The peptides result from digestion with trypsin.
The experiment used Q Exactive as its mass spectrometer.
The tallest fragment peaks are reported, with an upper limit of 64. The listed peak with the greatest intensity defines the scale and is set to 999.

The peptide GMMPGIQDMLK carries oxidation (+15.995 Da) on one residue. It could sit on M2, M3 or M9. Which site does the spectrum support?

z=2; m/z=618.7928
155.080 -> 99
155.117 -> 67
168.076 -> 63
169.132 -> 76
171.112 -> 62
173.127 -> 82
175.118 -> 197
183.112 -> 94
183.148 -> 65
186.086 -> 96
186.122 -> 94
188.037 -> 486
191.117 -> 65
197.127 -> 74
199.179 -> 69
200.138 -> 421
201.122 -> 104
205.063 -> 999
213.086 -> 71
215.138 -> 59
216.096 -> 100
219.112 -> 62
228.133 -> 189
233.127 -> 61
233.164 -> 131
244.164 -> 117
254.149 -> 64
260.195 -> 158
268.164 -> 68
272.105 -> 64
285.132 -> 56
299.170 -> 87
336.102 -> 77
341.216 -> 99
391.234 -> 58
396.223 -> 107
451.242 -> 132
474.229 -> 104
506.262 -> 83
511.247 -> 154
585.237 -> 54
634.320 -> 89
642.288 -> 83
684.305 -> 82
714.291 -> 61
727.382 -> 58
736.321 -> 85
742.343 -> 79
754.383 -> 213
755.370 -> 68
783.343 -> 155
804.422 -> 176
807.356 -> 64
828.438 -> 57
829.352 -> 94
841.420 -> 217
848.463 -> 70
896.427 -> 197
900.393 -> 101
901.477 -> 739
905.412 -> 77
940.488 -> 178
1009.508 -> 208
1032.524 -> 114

Ion(s) b(2)+ at 205.063 and y(9)+ at 1032.524: match for M2, no match for M3. The observation of b(2)+ at 205.063, y(7)+ at 804.422 and y(8)+ at 901.477 is consistent with M2 and inconsistent with M9. The site is M2, that is, GM(+15.99)MPGIQDMLK.

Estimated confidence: 99%
Ion assignments: b(2)+ at 205.06, y(2)+ at 260.20, PGI internal at 268.16, b(3)-CH4SO+ at 272.11, GIQ internal at 299.17, b(3)+ at 336.10, y(3)+ at 391.23, PGIQ internal at 396.22, y(8)++ at 451.24, y(4)+ at 506.26, PGIQD internal at 511.25, y(5)+ at 634.32, PGIQDM internal at 642.29, b(7)-NH3+ at 714.29, y(7)+ at 804.42, y(8)+ at 901.48, y(9)+ at 1032.52